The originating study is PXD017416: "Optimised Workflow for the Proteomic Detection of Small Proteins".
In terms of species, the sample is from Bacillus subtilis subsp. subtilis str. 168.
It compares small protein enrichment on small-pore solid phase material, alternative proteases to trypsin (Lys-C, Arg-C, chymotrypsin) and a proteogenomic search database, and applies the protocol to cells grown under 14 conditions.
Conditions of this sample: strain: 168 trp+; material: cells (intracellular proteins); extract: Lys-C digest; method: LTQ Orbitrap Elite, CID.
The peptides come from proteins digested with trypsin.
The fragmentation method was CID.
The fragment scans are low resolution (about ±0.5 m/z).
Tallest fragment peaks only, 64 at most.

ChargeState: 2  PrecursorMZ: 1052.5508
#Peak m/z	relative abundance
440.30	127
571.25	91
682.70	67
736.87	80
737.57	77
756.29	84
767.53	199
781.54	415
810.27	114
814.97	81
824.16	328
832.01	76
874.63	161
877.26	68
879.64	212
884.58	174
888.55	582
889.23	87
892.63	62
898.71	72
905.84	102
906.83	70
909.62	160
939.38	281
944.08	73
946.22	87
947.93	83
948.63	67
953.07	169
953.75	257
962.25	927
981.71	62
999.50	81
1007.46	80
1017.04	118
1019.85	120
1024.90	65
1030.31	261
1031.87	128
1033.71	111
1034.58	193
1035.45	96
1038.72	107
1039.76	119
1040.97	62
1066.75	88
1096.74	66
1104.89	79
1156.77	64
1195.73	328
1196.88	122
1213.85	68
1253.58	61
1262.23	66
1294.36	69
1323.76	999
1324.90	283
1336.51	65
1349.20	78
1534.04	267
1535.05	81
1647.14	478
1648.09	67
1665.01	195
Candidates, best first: {"RLGIPEGTELEQPIIEFY": "99%"}
Modified residues: none
Monoisotopic mass: 2103.0888 Da
Precursor mass error: -0.8 ppm
Intensity explained: 58%
Protein: Phosphoribosylaminoimidazole-succinocarboxamide synthase (purC, P12046)
Position in protein: 106-123
Organism: Bacillus subtilis
Measured neutral mass: 2103.087 Da
Peak annotations: 1323.76 = b12; 962.25 = b17^2+; 888.55 = b16^2+; 1647.14 = b15; 781.54 = y6; 824.16 = b15^2+; 1195.73 = b11; 1324.90 = b12 M+1; 1534.04 = b14; 953.75 = b9; 767.53 = b14^2+; 1665.01 = y14; 909.62 = y7; 440.30 = b4 or y3-H2O; 1196.88 = b11 M+1; 1038.72 = y8; 571.25 = y4; 1066.75 = b10; 1535.05 = b14 M+1; 1648.09 = b15 M+1; 892.63 = y7-NH3